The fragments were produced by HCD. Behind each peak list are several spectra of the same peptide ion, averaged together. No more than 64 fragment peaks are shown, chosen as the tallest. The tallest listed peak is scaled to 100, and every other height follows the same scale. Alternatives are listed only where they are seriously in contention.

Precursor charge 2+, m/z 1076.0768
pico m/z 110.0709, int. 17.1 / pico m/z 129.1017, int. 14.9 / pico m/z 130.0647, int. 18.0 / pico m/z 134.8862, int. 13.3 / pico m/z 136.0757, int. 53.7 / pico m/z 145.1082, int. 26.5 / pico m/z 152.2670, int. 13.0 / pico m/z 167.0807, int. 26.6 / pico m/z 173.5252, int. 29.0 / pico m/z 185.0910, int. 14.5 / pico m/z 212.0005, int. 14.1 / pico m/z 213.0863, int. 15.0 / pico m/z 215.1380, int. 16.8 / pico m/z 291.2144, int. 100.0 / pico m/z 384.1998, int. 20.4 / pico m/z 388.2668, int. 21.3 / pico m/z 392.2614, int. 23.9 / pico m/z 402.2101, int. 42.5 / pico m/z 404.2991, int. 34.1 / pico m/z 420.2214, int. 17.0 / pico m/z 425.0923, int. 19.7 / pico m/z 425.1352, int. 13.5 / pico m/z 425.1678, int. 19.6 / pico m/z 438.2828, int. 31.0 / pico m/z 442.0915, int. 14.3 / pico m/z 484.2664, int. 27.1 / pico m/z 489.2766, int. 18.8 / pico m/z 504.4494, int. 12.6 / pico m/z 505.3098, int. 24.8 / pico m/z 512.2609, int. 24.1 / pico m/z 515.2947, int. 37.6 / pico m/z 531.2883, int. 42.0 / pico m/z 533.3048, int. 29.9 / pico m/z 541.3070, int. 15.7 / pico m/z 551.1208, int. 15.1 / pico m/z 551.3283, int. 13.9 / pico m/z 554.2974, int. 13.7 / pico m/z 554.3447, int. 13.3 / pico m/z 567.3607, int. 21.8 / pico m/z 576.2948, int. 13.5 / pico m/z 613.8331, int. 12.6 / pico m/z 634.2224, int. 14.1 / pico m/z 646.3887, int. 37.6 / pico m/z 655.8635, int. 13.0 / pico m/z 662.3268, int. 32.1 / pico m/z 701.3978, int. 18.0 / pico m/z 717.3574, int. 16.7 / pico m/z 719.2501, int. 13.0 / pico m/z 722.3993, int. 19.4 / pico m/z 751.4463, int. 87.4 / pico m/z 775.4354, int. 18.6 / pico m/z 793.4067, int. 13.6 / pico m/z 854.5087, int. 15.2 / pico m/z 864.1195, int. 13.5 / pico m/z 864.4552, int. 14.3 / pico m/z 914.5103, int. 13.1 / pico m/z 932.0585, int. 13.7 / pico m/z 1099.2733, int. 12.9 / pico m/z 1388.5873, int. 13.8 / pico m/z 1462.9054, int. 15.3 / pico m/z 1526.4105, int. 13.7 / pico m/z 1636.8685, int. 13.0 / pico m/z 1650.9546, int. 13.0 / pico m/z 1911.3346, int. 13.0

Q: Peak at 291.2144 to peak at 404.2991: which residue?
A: Gap 113.0847: leucine or isoleucine (L/I), residue mass 113.0841.

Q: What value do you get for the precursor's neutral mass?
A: 2150.139 Da; that is (m/z − 1.00728) times 2.

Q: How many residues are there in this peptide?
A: 16 amino acid residues.

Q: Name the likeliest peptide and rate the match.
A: (+144.10)-SSTIIEFDSIYPSYIK(+144.10) [0.99]

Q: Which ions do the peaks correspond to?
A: 136.0757 is immonium Y | 145.1082 is intact tag | 291.2144 is y1 | 402.2101 is b3-H2O | 404.2991 is y2 | 420.2214 is b3 | 505.3098 is a4 | 515.2947 is b4-H2O | 533.3048 is b4 | 567.3607 is y3 | 646.3887 is b5 | 751.4463 is y5 | 775.4354 is b6 | 914.5103 is y6

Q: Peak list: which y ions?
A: y1, y2, y3, y5 and y6.

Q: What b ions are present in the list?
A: b3, b4, b5 and b6.

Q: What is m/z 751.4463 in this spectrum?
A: At m/z 751.4463: y5, corresponding to the last 5 residues (PSYIK), charge 1+.